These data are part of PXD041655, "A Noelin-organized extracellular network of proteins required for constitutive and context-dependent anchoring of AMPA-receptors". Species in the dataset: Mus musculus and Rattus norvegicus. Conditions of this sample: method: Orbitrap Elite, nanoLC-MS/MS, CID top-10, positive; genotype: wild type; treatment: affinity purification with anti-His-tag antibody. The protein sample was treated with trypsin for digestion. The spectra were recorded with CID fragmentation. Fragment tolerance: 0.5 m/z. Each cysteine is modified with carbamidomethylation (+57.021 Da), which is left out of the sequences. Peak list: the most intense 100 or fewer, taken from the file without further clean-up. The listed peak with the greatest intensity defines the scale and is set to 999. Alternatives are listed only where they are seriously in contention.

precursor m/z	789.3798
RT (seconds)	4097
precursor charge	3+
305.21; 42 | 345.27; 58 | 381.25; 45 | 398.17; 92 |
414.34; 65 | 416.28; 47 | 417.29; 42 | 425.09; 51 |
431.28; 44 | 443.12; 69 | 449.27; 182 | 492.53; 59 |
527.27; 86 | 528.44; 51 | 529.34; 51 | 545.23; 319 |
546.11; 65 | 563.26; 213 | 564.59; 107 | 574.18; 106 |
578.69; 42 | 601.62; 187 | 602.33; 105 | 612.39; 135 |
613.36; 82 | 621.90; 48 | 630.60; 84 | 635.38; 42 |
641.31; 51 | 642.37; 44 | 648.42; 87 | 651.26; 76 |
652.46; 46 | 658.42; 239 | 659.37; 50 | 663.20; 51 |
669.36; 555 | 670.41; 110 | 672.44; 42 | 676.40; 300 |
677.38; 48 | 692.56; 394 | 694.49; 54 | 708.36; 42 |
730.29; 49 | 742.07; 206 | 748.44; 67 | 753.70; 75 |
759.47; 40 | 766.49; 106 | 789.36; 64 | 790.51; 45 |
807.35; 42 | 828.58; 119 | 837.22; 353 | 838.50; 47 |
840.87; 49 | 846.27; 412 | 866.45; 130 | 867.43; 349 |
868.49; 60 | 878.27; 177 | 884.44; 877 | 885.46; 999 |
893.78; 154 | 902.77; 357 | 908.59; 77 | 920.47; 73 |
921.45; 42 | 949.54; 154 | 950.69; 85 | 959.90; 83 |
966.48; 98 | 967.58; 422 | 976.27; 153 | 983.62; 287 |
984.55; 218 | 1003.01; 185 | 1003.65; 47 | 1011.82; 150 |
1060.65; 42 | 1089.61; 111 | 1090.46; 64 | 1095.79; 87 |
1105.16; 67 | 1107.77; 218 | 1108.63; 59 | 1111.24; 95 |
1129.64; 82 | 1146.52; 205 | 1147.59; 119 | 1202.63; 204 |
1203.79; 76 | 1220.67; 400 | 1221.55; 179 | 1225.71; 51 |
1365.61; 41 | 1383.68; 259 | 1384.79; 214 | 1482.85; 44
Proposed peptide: SAGEAFIICGTLYVTNGYSGGTK 99%
PTMs: only the fixed ones | Elemental formula: C104H160N26O35S | Theoretical neutral mass: 2365.1260 Da | Cleavages seen: 13 of 22 | Precursor neutral mass: 2365.118 Da | Residues the ladder does not order: S1-E4, I8-C9, G10-T11, T15-N16, S19-G20, G21-K23
Peak annotations: y3 = 305.21, b5-H2O = 398.17, b5 = 416.28, y5-H2O = 431.28, y5 = 449.27, b6-H2O or b11-H2O++ = 545.23, b6 = 563.26, y11++ = 574.18, y6 = 612.39, y12++ = 630.60, y7-H2O = 651.26, b7-H2O = 658.42, b7-H2O M+1 = 659.37, y7 = 669.36, y7 M+1 = 670.41, b7 = 676.40, b7 M+1 = 677.38, b13++ = 692.56, b14++ = 742.07, y16++ = 846.27, y9-H2O = 866.45, y9-NH3 = 867.43, y9-NH3 M+1 = 868.49, b17++ = 878.27, y9 = 884.44, y17++ = 902.77, b9 = 949.54, b9 M+1 = 950.69, b18++ = 959.90, y10-NH3 = 966.48, y18++ = 976.27, y10 = 983.62, y10 M+1 = 984.55, y19++ = 1011.82, y21-H2O++ = 1095.79, y11 = 1146.52, y11 M+1 = 1147.59, b12-H2O = 1202.63, b12-H2O M+1 = 1203.79, b12 = 1220.67, b12 M+1 = 1221.55, b13 = 1383.68, b13 M+1 = 1384.79, b14 = 1482.85